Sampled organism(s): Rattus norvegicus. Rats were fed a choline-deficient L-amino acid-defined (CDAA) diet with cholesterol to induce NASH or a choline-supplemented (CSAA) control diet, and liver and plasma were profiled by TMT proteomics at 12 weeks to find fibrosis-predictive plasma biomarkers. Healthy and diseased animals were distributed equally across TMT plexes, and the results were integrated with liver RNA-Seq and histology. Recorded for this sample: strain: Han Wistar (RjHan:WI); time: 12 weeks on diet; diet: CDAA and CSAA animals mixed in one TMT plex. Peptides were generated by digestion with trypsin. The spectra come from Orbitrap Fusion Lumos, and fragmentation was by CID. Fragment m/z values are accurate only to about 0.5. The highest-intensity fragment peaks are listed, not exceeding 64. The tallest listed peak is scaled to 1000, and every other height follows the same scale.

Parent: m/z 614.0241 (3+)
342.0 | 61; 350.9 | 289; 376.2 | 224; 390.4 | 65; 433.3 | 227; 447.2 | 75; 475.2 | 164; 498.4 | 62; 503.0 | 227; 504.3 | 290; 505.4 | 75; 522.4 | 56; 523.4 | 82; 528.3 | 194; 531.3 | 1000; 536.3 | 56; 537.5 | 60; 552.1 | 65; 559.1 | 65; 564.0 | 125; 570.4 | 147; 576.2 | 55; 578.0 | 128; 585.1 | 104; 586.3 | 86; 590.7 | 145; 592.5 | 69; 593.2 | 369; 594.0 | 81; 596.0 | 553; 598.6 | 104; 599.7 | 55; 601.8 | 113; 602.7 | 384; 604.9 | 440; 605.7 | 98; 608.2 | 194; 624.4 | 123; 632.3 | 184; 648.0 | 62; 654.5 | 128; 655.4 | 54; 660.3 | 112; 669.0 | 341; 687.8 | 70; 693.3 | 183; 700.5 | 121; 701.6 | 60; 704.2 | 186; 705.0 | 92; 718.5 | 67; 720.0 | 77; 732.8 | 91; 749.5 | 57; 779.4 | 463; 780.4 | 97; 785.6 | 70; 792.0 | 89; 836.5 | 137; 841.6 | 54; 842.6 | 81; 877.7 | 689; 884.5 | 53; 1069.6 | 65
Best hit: (tmt)-LIHWPQGFQAGK(tmt)
Confidence: 0.99
Mods: a TMT 6/10/11-plex tag on the N-terminus and a TMT 6/10/11-plex tag on K12; Elemental formula: C82[13C]8H136N20[15N]2O19; Calculated monoisotopic mass: 1839.0561 Da; Precursor error: -3.1 ppm; Share of listed intensity explained: 52%; Backbone bonds with an ion: 8 of 11; Peptide ends: one end was not made by the enzyme; Stretches of unproven order: W4-Q6, G7-F8
Annotation:
531.3 y8++ or b7++
596.0 b8-H2O++
779.4 y5+ or b4+
604.9 b8++
593.2 b3+
669.0 b9++
504.3 y3+
433.3 y2+
503.0 b6++
376.2 y1+
608.2 p-H2O+++
704.2 b10++
632.3 y4+
693.3 y10++
836.5 y6+
624.4 y9++
732.8 b11++
505.4 y3+ iso1
749.5 y11++